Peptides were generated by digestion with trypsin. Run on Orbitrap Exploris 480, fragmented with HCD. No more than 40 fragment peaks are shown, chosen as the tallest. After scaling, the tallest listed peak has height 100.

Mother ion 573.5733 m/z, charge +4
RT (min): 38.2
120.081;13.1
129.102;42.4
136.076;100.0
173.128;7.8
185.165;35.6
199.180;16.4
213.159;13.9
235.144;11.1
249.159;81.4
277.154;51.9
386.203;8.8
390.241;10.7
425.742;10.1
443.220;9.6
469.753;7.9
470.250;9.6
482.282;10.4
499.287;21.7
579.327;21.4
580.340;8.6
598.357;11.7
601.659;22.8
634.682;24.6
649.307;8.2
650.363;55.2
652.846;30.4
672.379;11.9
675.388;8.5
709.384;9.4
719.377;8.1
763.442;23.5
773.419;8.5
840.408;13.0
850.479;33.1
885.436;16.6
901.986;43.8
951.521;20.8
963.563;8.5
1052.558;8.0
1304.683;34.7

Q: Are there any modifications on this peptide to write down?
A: Modifications to report: none.

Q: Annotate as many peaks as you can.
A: 579.33 = y4 | 650.36 = y5 +A | 763.44 = y6 +I | 850.48 = y7 +S | 425.74 = y7(2+) | 963.56 = y8 +L | 482.28 = y8(2+) | 1304.68 = y11 +PED | 652.85 = y11(2+) | 709.38 = y12(2+) +L | 901.99 = y16(2+) | 601.66 = y16(3+) | 951.52 = y17(2+) +V | 634.68 = y17(3+) | 672.38 = y18(3+) +I | 277.15 = b2 +YL | 390.24 = b3 +I | 129.10 = y1-18 | 249.16 = a2 | 185.17 = internal IV-28 | 213.16 = internal IV | 386.20 = internal GAEK | 120.08 = immonium F | 136.08 = immonium Y

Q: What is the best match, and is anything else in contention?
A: YLIVGAEKLPEDLSIAFREK
Estimated confidence: high